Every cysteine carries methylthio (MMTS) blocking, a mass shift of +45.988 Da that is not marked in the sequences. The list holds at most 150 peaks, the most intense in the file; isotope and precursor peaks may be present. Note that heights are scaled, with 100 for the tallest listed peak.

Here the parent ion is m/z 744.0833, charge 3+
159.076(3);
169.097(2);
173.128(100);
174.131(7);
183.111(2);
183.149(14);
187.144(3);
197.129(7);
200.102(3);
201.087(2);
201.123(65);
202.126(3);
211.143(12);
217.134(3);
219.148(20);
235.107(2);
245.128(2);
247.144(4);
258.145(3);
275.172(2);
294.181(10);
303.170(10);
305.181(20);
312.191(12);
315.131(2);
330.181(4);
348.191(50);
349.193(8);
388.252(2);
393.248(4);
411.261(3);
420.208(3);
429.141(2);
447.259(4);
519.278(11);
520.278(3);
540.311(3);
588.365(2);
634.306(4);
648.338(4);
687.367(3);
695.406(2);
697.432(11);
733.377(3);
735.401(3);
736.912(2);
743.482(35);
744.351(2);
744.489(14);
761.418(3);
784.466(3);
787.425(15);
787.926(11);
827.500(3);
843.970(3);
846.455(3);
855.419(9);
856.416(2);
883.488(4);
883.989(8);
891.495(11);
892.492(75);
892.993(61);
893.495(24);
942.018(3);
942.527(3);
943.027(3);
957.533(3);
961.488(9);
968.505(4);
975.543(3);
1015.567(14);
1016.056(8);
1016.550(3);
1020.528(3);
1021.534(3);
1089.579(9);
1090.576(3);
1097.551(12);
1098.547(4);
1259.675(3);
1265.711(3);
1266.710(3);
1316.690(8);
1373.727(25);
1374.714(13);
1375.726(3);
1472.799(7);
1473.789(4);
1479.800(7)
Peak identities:
305.181: y3 +GTK
420.208: y4 +D
519.278: y5 +V
634.306: y6 +D
733.377: y7 +V
846.455: y8 +I
961.488: y9 +D
1089.579: y10 +K
1259.675: y12 +GI
1316.690: y13 +G
1373.727: y14 +G
687.367: y14²⁺
1472.799: y15 +V
736.912: y15²⁺
787.425: y16²⁺ +T
843.970: y17²⁺ +L
892.492: y18²⁺ +P
942.018: y19²⁺ +V
1015.567: y20²⁺ +F
201.123: b2 +TV
348.191: b3 +F
447.259: b4 +V
883.488: y18-H2O²⁺
883.989: y18-NH3²⁺
183.111: b2-H2O
330.181: b3-H2O
173.128: a2
159.076: internal GT
183.149: internal PL-CO
197.129: internal VP
211.143: internal PL
219.148: internal VF-CO
247.144: internal VF
258.145: internal TVG
294.181: internal PLT-H2O
312.191: internal PLT
411.261: internal VPLT
174.131: a2 iso1
202.126: b2 iso1
349.193: b3 iso1
520.278: y5 iso1
787.926: y16²⁺ iso1
892.993: y18²⁺ iso1
893.495: y18²⁺ iso2
942.527: y19²⁺ iso1
943.027: y19²⁺ iso2
1090.576: y10 iso1
Best hit: TVFVPLTVGGGIKDIVDVDGTK
Conf.: very high, 99%
Next best: none close
Mods: none
Calculated monoisotopic mass: 2229.2256 Da
Precursor error: +1.1 ppm
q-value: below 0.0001
Organism: Saccharomyces cerevisiae
Measured neutral mass: 2229.228 Da
Order not fixed by the main ion series: T1-V2, G11-I12, G20-K22

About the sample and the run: The sample is from Saccharomyces cerevisiae. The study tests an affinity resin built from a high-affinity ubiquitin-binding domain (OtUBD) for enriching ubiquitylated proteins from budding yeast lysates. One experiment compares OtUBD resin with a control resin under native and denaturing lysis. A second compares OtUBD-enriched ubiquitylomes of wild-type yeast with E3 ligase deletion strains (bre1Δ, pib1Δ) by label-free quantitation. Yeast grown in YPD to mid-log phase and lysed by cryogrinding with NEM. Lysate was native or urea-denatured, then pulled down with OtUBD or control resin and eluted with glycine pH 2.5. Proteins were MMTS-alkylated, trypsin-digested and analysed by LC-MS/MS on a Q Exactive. Recorded for this sample: material: whole cell lysate, affinity pulldown eluate; medium: YPD; time: mid-exponential phase. The digestion used trypsin. Analysis was carried out on Q Exactive.